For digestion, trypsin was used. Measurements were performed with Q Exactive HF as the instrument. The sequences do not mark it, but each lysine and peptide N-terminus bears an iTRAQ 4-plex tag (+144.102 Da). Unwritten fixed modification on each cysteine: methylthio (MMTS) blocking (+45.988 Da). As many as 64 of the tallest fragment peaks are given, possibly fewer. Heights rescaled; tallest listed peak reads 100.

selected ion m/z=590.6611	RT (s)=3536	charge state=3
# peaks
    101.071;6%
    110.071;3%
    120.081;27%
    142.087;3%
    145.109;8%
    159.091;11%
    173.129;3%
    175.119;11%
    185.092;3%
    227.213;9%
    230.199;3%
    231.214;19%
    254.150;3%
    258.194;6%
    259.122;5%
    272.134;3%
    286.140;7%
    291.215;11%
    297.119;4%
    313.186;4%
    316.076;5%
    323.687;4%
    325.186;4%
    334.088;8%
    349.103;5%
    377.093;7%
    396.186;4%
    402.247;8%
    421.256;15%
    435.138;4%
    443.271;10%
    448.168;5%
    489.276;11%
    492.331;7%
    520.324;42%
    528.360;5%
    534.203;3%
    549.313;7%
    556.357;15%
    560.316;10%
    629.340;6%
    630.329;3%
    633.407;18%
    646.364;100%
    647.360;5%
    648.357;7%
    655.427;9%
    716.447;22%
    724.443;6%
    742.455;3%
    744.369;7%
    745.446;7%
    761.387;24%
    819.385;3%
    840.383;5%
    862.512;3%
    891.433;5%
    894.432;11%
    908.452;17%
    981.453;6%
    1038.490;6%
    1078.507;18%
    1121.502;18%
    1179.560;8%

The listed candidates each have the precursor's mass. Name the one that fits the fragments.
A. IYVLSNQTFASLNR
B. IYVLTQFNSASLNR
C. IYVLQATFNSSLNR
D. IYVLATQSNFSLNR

Option: B; peptide: IYVLTQFNSASLNR. The counts of b and y ions that match are 8 for A, 11 for B, 7 for C and 7 for D.

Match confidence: 99%
Assigned peaks: imm Q at 101.071, imm F at 120.081, tag ion at 145.109, y1+ at 175.119, a1+ at 230.199, b1+ at 258.194, y2-NH3+ at 272.134, y3+ at 402.247, b2+ at 421.256, y4+ at 489.276, a3+ at 492.331, b3+ at 520.324, y5+ at 560.316, y6-H2O+ at 629.340, b4+ at 633.407, b5-H2O+ at 716.447, y7-NH3+ at 744.369, y7+ at 761.387, b6+ at 862.512, y8-NH3+ at 891.433, y8+ at 908.452